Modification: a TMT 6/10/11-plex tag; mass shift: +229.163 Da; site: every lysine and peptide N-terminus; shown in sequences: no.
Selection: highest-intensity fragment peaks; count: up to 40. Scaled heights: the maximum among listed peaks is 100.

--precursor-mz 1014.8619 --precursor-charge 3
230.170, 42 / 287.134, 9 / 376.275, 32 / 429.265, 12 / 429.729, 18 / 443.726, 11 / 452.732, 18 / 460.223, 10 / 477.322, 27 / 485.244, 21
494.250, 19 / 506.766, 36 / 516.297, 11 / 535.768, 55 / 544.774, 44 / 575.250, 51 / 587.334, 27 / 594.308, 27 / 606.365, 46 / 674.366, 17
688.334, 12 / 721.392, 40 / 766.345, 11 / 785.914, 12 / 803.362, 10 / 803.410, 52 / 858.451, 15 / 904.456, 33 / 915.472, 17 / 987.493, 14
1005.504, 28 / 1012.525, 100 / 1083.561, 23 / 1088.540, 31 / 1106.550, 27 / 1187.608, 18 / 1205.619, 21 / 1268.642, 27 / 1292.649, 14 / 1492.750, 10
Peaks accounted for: 230.170 intact tag, 287.134 int(QSA), 376.275 y1, 429.265 b2, 429.729 y5++, 477.322 y2, 506.766 y7++, 516.297 b3, 587.334 b4, 606.365 y3, 674.366 b5, 721.392 y4, 803.410 b6, 858.451 y5, 904.456 b7, 915.472 y6, 987.493 b8-H2O, 1005.504 b8, 1012.525 y7, 1083.561 y8, 1088.540 b9-H2O, 1106.550 b9, 1187.608 b10-H2O, 1205.619 b10, 1268.642 y10, 1292.649 b11
Leading candidate: AQSASETTTVSAQLAVGQAPGHDETK (99%)
Elemental formula: C122[13C]8H214N34[15N]2O47; Bonds covered: 19 of 25; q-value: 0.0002; Measured neutral mass: 3041.564 Da; Order taken from the database: A1-Q2, A12-V16, G17-Q18

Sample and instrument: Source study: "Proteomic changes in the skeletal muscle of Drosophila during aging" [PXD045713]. Source species: Drosophila melanogaster. Sample details: run type: fraction series; strain: w1118; material: thorax (skeletal muscle), male; mixed conditions: age 1 week and 8 weeks; fraction: 8. Digest: trypsin. Mass spectrometer: Orbitrap Fusion. Fragmentation method: HCD.